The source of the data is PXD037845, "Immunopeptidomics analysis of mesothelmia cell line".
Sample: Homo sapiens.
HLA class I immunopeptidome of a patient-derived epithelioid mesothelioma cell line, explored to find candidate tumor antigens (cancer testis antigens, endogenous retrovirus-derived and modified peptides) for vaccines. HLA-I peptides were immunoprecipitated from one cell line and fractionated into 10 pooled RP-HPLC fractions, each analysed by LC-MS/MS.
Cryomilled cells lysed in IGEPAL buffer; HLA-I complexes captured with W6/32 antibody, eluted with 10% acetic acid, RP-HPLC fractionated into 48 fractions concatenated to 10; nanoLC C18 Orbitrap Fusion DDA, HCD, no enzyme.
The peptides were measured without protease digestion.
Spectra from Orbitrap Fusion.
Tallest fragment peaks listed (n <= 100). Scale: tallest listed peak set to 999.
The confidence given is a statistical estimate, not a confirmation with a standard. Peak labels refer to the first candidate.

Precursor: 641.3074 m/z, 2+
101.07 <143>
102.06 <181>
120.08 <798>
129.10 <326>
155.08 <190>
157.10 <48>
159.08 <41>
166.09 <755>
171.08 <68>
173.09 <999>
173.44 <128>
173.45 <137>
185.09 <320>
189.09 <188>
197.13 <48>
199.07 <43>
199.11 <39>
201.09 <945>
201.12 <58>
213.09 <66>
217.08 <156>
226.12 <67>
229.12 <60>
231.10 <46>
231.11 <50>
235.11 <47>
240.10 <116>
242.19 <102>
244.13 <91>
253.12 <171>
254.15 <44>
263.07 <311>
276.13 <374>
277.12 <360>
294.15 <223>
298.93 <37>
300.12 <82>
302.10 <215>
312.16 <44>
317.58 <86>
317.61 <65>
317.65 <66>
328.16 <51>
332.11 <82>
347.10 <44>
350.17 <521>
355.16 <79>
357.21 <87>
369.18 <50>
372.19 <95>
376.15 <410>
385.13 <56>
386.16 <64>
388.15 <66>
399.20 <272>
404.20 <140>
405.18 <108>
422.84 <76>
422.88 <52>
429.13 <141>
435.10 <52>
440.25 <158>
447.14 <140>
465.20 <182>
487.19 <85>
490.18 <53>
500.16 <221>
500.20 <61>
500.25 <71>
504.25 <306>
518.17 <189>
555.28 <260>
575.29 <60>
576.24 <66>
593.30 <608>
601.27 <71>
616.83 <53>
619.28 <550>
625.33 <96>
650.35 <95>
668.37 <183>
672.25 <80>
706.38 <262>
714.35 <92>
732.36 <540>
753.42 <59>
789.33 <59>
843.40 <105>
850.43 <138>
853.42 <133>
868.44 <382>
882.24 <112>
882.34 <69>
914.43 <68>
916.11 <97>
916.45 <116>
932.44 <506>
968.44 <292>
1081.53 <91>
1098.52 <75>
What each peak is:
- Imm-E, 102.06
- Imm-F, 120.08
- y1, 166.09
- a2, 173.09
- b2, 201.09
- y2-18, 235.11
- y2, 253.12
- int(DPS), 300.12
- y3, 350.17
- int(LKD), 357.21
- int(LDM[+15.9949]), 376.15
- y4, 465.20
- int(DM[+15.9949]LK), 504.25
- y5-18, 575.29
- b5, 576.24
- y5, 593.30
- b6-64, 625.33
- y6, 706.38
- b7-64, 753.42
- y7, 853.42
- b8-64, 868.44
- b8-18, 914.43
- b8, 932.44
- y8, 968.44
- y9, 1081.53
- b10-18, 1098.52
Best match: AELDM[+15.9949]LKDPSF
Assignment confidence: almost certain, 99%
Modifications: oxidation on M5
Molecular formula: C56H88N12O20S
Monoisotopic mass: 1280.5959 Da
Precursor error: +3.4 ppm
Share of listed intensity explained: 47%
Bond coverage: 9 of 10
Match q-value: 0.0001
Protein match: Sorting nexin-13 (SNX13, Q9Y5W8)
Residues: 514-524
Organism: Homo sapiens
Another precursor seems to contribute: SEDDAVTAAQQF, charge 2, m/z 641.29; its peaks: b2 217.08, y2 294.15, b3 332.11, b4 447.14, b5 518.17, b8 789.33